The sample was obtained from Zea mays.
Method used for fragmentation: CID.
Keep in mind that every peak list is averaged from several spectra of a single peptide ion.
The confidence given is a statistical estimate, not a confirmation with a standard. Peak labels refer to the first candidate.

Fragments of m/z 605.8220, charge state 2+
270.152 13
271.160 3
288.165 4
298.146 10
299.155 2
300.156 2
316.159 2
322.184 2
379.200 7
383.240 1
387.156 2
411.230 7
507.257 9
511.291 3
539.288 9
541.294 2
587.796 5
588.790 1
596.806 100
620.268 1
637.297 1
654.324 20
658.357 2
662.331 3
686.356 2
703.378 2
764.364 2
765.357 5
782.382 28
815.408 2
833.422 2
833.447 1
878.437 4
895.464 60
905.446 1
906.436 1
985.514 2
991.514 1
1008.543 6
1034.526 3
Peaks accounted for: y2+ +FR (322.184); y3+ +G (379.200); y4+ +Q (507.257); y5+ +F (654.324); y6+ +Q (782.382); y7+ +L (895.464); y8+ +L (1008.543); b2+ +W(ox)L (316.159); y5-NH3+ (637.297); y6-NH3+ (765.357); y7-NH3+ (878.437); y8-NH3+ (991.514); b2-H2O+ (298.146); b3-H2O+ (411.230); b4-H2O+ (539.288); b5-H2O+ (686.356); a2+ (288.165); p-H2O++ (596.806); b2-H2O+ isotope (299.155)
Best hit: W(ox)LLQFQGFR 99%
Calculated monoisotopic mass: 1209.6295 Da
Explained intensity: 83%
Bond coverage: 7 of 8
Residues the ladder does not order: F8-R9